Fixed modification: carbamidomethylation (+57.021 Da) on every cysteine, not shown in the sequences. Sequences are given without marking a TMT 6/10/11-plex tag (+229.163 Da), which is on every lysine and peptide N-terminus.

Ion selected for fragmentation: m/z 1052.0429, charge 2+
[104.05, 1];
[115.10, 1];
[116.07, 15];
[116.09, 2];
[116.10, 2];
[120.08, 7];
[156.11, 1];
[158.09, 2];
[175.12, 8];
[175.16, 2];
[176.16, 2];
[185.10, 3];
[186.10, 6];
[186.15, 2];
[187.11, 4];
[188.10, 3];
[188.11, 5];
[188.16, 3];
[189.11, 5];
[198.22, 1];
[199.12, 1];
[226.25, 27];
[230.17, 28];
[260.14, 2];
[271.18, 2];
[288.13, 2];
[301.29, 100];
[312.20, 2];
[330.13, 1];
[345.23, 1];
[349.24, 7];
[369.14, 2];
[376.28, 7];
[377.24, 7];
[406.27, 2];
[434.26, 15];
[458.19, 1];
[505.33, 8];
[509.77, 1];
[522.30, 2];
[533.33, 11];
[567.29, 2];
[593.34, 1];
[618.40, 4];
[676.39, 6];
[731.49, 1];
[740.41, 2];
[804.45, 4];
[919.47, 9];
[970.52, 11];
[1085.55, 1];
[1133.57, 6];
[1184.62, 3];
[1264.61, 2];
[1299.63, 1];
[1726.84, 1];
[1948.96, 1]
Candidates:
1. FGVE[Methyl]QDVDMVFASFIR	fairly high, 90%
Molecular formula: C94[13C]4H148N21[15N]O27S
Calculated monoisotopic mass: 2102.0710 Da
Precursor error: +0.1 ppm
Intensity explained: 42%
Backbone bonds with an ion: 13 of 15
From protein: Pyruvate kinase PKM (Pkm, P52480)
Residues: 231-246
Annotated peaks: 230.17 = cleaved tag, 434.26 = b2, 533.33 = b3, 970.52 = y8, 919.47 = b6, 175.12 = y1, 505.33 = a3, 377.24 = b1, 349.24 = a1, 120.08 = imm. F, 676.39 = b4, 1133.57 = b8, 804.45 = b5, 1184.62 = y10, 1264.61 = b9, 158.09 = y1-NH3, 271.18 = y2-NH3, 522.30 = y4, 406.27 = a2, 740.41 = y6, 1299.63 = y11, 1085.55 = y9, 593.34 = y5, 104.05 = imm. M, 458.19 = int QDVD, 330.13 = int DVD, 1726.84 = y15

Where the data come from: Species of origin: Mus musculus. Protein cleavage by trypsin. Precursors were fragmented using HCD; instrument: Q Exactive.